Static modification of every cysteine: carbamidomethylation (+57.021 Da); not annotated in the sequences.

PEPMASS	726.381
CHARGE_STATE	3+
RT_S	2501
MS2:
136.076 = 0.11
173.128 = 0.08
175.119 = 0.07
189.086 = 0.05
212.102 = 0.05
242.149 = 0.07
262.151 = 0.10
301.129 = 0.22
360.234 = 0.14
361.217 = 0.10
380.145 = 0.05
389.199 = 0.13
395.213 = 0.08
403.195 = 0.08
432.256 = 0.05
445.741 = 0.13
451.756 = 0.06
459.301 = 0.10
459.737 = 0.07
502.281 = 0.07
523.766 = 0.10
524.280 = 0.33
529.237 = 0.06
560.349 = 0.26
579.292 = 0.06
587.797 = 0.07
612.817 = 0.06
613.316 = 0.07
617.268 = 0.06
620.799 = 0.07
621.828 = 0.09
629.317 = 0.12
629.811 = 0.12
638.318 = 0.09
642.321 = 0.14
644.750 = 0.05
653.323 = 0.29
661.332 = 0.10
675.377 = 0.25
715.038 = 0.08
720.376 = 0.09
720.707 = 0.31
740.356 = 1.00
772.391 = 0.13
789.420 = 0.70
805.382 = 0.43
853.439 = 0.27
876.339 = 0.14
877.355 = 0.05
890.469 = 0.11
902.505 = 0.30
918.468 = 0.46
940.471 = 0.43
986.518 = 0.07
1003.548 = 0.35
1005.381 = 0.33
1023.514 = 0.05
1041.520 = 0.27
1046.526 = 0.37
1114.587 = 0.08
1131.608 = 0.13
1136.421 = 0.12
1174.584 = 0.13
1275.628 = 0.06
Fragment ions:
  360.234 y3
  459.301 y4
  560.349 y5
  675.377 y6
  789.420 y7
  395.213 y7++
  902.505 y8
  451.756 y8++
  1003.548 y9
  502.281 y9++
  1131.608 y10
  529.237 b5
  642.321 b6
  805.382 b7
  403.195 b7++
  918.468 b8
  459.737 b8++
  1046.526 b9
  523.766 b9++
  1174.584 b10
  587.797 b10++
  1275.628 b11
  638.318 b11++
  772.391 y7-NH3
  986.518 y9-NH3
  1114.587 y10-NH3
  621.828 y11-NH3++
  629.317 b11-H2O++
  629.811 b11-NH3++
  890.469 a8
  720.376 parent-H2O+++
  720.707 parent-NH3+++
  242.149 int. LQ
  136.076 Imm-Y
Putative peptide: GGEERLYLQQTLNDTVGRK
Confidence in the match: 99%
From protein: Hypoxia-inducible factor 1-alpha inhibitor (HIF1AN, Q9NWT6) | Residues the ladder does not order: G1-R5, G17-K19

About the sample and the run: This sample is of Homo sapiens origin. The peptides come from proteins digested with trypsin. Ions fragmented via HCD.